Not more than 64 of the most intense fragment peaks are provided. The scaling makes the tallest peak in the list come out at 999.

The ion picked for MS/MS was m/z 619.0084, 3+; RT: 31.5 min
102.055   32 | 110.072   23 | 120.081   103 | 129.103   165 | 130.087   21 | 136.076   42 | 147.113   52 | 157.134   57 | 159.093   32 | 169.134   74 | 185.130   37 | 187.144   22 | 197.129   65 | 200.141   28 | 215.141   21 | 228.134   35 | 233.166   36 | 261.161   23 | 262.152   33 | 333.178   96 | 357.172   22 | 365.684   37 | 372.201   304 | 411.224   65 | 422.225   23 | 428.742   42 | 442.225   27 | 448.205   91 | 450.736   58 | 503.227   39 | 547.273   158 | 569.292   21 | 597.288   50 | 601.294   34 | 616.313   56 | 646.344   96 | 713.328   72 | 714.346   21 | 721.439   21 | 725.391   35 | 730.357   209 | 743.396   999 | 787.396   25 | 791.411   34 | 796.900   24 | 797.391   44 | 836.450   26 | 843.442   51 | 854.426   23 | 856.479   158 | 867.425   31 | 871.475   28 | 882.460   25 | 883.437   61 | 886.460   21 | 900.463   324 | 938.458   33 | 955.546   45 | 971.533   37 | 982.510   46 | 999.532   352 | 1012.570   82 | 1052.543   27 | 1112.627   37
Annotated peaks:
y1 +K: 147.11
y3 +GE: 333.18
y4 +D: 448.21
y5 +V: 547.27
y6 +V: 646.34
y7 +P: 743.40
y7++: 372.20
y8 +L: 856.48
y8++: 428.74
y9 +V: 955.55
y10 +G: 1012.57
b4: 503.23
b5 +L: 616.31
b6 +N: 730.36
b6++: 365.68
b7 +I: 843.44
b7++: 422.23
b8 +G: 900.46
b8++: 450.74
b9 +V: 999.53
b10 +L: 1112.63
y1-H2O: 129.10
y1-NH3: 130.09
y7-H2O: 725.39
b6-NH3: 713.33
b6-NH3++: 357.17
b8-H2O: 882.46
b8-NH3: 883.44
b8-NH3++: 442.23
b9-NH3: 982.51
a9: 971.53
PV-CO internal: 169.13
PV internal: 197.13
LN-CO internal: 200.14
LN internal: 228.13
PVVD internal: 411.22
PVVDGE internal: 597.29
immonium E: 102.06
Possible sequences: {"KMNELNIGVLPVVDGEK": "uncertain", "KMNELNIGVIPVVDGEK": "uncertain"}
I/L variants: identical fragment masses.

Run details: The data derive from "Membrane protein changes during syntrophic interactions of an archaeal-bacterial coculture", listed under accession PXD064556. The study's record names Nitratidesulfovibrio vulgaris str. Hildenborough and Methanococcus maripaludis S2. Recorded for this sample: treatment: monoculture; material: whole cells; medium: CCMA medium, anaerobic, 37 °C; time: stationary phase. Protein digestion was performed with trypsin. For these measurements the instrument was Orbitrap Exploris 480 and fragmentation was done by HCD.